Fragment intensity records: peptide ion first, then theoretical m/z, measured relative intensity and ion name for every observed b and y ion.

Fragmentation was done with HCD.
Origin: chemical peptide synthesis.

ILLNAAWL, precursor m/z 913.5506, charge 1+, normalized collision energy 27
227.175 419 = b2
318.181 371 = y2
340.259 113 = b3
454.302 161 = b4
525.340 581 = b5
596.377 1000 = b6
687.382 145 = y6
782.456 807 = b7

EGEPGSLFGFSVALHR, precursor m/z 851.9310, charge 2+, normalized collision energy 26
175.119 50 = y1
187.071 20 = b2
312.178 70 = y2
316.114 30 = b3
425.262 60 = y3
470.188 20 = b5
496.299 60 = y4
557.220 40 = b6
595.367 30 = y5
670.304 70 = b7
682.399 80 = y6
694.378 1000 = y13++
758.899 10 = y14++
787.410 20 = y15++
817.373 50 = b8
829.468 50 = y7
886.489 200 = y8
1021.463 20 = b10
1033.558 230 = y9
1146.642 70 = y10
1233.674 30 = y11
1290.695 30 = y12
1387.748 80 = y13

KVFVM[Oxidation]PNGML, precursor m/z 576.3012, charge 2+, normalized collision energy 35
132.102 1000 = y1
228.171 100 = b2
263.142 180 = y2
311.175 60 = b5++
375.239 120 = b3
416.723 60 = b7++
434.207 40 = y4
445.234 510 = b8++
474.307 240 = b4
531.260 330 = y5
621.343 410 = b5
678.295 40 = y6
832.439 40 = b7
889.460 660 = b8
1020.501 120 = b9

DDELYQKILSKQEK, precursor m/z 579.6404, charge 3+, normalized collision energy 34
147.113 950 = y1
231.061 1000 = b2
276.155 130 = y2
310.174 80 = y5++
360.104 760 = b3
366.716 110 = y6++
404.214 170 = y3
423.258 50 = y7++
446.706 30 = b7++
473.188 160 = b4
487.306 250 = y8++
532.309 140 = y4
551.335 170 = y9++
619.341 520 = y5
632.867 690 = y10++
636.251 50 = b5
689.409 460 = y11++
732.425 470 = y6
753.930 350 = y12++
764.310 60 = b6
811.443 180 = y13++
845.509 290 = y7
973.604 170 = y8

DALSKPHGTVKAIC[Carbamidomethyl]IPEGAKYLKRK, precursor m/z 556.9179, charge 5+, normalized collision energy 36
147.113 180 = y1
187.071 330 = b2
216.158 20 = y3++
258.145 30 = b5++
300.155 60 = b3
303.214 50 = y2
354.232 60 = y5++
375.201 10 = b7++
387.187 30 = b4
397.240 130 = y10+++
418.279 40 = y6++
431.309 80 = y3
482.309 190 = y8++
488.278 20 = y12+++
493.598 40 = b14+++
525.973 20 = y13+++
544.393 130 = y4
546.830 110 = y9++
567.817 100 = b11++
592.350 30 = y15+++
595.356 1000 = y10++
603.336 50 = b12++
651.898 100 = y11++
678.063 60 = y18+++
707.456 220 = y5
723.749 60 = y19+++
731.914 130 = y12++
739.893 60 = b14++
749.394 30 = b7
756.100 180 = y20+++
788.456 70 = y13++
823.974 80 = y14++
827.809 20 = y22+++
835.551 80 = y6
888.022 20 = y15++
963.610 70 = y8
1016.590 30 = y18++
1092.652 30 = y9
1189.705 140 = y10

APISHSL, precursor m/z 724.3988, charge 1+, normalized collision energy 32
169.097 240 = b2
282.181 80 = b3
356.193 1000 = y3
369.213 200 = b4
443.225 920 = y4
506.272 660 = b5
556.309 120 = y5
593.304 470 = b6
653.362 340 = y6

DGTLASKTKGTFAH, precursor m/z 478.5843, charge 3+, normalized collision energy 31
156.077 680 = y1
173.056 110 = b2
227.114 90 = y2
274.103 240 = b3
330.677 30 = y6++
374.182 30 = y3
381.201 30 = y7++
387.187 20 = b4
445.248 70 = y8++
458.225 30 = b5
475.230 30 = y4
480.261 30 = b10++
488.764 310 = y9++
524.283 1000 = y10++
532.251 200 = y5
580.825 420 = y11++
631.349 180 = y12++
639.838 10 = b13++
659.859 130 = y13++
660.346 140 = y6
761.394 110 = y7
889.489 20 = y8
976.521 30 = y9
1047.558 20 = y10

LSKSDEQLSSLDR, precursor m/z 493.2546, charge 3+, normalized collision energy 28
175.119 80 = y1
201.123 60 = b2
245.635 10 = y4++
289.151 50 = y5++
290.146 50 = y2
330.664 30 = b6++
345.693 20 = y6++
394.693 170 = b7++
403.230 130 = y3
451.235 30 = b8++
490.262 380 = y4
494.751 30 = b9++
531.277 30 = b5
577.294 1000 = y5
639.320 60 = y11++
660.320 80 = b6
682.836 150 = y12++
690.378 240 = y6
788.378 280 = b7
901.463 20 = b8
1149.538 10 = y10